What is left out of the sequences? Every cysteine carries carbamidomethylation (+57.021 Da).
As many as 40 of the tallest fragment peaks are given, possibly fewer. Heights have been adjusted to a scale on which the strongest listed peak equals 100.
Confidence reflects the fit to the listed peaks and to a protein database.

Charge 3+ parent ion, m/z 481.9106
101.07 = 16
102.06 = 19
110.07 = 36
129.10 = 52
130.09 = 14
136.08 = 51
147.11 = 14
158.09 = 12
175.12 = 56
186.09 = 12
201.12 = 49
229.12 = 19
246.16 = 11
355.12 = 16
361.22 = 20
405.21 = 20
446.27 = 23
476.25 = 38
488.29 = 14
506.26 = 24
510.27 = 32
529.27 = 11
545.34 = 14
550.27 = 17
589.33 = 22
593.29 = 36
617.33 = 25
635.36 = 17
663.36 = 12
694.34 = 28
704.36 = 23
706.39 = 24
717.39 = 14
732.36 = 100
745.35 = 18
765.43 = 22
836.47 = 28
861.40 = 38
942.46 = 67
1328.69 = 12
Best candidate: ANIHNLSTSTTER
Reliability: 99%
Chemical formula: C58H98N20O23
Calculated mass: 1442.7114 Da
Share of listed intensity explained: 27%
Bond coverage: 8 of 12
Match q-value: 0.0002
Taxon: Trypanosoma brucei
Neutral mass: 1442.710 Da
Order taken from the database: A1-N2, I3-N5, T11-E12
Matched peaks:
102.06 → immonium E
110.07 → immonium H
158.09 → a2
175.12 → y1
186.09 → b2
405.21 → y3
506.26 → y4
550.27 → b5
593.29 → y5
635.36 → a6
663.36 → b6
694.34 → y6

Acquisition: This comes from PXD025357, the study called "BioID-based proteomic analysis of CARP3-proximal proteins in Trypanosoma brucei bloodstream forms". Sample from Trypanosoma brucei. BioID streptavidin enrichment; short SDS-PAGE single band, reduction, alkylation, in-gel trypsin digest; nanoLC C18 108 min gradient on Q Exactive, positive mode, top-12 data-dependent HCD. The sample: material: cells; time: bloodstream form. The digest was prepared with trypsin. Instrument | Q Exactive. The peak lists were processed by MaxQuant, which moves fragments of known charge to their 1+ m/z.